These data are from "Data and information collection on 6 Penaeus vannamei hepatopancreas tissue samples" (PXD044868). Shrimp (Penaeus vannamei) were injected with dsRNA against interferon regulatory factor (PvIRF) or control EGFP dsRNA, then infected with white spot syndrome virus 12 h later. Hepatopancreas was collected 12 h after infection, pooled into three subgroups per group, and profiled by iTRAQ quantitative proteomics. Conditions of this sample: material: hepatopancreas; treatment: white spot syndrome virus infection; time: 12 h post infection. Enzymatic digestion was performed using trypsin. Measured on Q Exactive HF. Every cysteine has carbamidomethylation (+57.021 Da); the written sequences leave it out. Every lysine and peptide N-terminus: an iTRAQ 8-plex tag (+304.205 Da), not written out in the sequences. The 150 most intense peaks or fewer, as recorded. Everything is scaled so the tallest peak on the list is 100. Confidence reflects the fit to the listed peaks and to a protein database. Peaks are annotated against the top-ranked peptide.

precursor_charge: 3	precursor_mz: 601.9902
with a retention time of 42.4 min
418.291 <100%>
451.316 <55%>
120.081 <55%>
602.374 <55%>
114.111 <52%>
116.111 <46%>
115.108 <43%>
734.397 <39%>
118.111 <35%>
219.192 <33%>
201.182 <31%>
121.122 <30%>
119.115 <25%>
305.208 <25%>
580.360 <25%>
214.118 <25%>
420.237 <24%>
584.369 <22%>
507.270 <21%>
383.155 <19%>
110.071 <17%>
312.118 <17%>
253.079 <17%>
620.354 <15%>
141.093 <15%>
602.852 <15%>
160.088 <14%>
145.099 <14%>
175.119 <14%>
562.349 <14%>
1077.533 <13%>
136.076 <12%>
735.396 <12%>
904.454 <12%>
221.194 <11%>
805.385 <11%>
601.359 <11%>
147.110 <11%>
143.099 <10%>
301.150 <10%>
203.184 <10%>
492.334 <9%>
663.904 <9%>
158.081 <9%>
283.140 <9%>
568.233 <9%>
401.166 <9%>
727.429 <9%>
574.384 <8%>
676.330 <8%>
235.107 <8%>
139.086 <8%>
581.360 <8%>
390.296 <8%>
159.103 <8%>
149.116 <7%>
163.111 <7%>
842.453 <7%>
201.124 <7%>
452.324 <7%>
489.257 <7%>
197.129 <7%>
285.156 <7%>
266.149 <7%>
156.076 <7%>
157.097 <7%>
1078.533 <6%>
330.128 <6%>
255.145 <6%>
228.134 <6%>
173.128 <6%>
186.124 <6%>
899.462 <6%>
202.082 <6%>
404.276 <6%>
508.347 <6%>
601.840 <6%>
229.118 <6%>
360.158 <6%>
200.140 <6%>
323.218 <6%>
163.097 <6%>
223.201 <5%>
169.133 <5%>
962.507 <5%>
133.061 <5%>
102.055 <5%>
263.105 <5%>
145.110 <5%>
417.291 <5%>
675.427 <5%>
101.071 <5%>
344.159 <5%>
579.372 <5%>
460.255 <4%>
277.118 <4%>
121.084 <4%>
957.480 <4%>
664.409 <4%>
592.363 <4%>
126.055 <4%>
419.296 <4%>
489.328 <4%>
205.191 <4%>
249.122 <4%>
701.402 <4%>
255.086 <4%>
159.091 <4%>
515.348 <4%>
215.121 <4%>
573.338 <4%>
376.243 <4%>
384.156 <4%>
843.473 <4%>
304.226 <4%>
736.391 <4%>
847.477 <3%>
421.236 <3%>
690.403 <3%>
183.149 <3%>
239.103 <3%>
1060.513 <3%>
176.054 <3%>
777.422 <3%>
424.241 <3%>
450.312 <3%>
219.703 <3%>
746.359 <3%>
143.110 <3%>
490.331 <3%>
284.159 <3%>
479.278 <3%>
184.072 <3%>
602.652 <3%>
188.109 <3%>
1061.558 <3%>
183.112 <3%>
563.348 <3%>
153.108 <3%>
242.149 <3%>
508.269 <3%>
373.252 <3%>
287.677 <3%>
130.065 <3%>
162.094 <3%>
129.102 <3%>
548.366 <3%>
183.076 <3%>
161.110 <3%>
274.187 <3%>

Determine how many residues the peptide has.
Residue count: 10.

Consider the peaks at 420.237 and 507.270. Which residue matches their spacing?
Observed 87.033, residue mass 87.032, matched to serine (S).

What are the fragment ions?
451.32 (y1 +K), 580.36 (y2 +E), 727.43 (y3 +F), 842.45 (y4 +D), 957.48 (y5 +D), 420.24 (b1 +D), 507.27 (b2 +S), 620.35 (b3 +L), 734.40 (b4 +N), 847.48 (b5 +L), 962.51 (b6 +D), 1077.53 (b7 +D), 562.35 (y2-H2O), 489.26 (b2-H2O), 1060.51 (b7-NH3), 479.28 (a2), 592.36 (a3), 102.06 (imm(E)), 114.11 (reporter ion), 115.11 (reporter ion), 116.11 (reporter ion), 118.11 (reporter ion), 119.12 (reporter ion), 121.12 (reporter ion), 452.32 (y1 13C), 508.27 (b2 13C), 563.35 (y2-H2O 13C), 581.36 (y2 13C), 735.40 (b4 13C), 1078.53 (b7 13C)

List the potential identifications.
DSLNLDDFEK, 0.99

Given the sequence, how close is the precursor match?
Calc. m/z 601.9910, error -1.3 ppm.

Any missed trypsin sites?
No site was missed.